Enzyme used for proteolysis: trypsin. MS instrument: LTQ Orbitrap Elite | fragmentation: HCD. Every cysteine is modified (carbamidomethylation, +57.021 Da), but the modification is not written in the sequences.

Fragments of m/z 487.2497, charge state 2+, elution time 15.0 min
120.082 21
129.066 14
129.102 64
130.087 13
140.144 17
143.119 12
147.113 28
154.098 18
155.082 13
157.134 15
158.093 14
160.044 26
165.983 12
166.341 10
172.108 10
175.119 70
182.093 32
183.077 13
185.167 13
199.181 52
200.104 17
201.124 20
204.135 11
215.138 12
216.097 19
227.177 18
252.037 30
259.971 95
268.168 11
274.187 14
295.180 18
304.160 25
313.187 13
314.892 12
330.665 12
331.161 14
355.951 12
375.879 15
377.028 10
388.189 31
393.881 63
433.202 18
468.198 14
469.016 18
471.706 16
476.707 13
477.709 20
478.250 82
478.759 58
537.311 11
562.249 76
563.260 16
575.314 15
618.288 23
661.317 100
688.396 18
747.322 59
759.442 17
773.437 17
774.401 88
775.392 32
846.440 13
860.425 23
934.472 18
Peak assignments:
mz,ion
158.093,y1-NH3
172.108,a2
175.119,y1
182.093,b2-H2O
183.077,b2-NH3
200.104,b2
295.180,b3-H2O
304.160,y2
313.187,b3
331.161,y5++
433.202,y3
478.250,p-H2O++
562.249,y4
661.317,y5
774.401,y6
Matches:
  QAIVEQ[Deamidated]ER (99%)
Modified residues: deamidation on Q6; Molecular formula: C40H68N12O16; Calculated monoisotopic mass: 972.4876 Da; Precursor error: -2.9 ppm; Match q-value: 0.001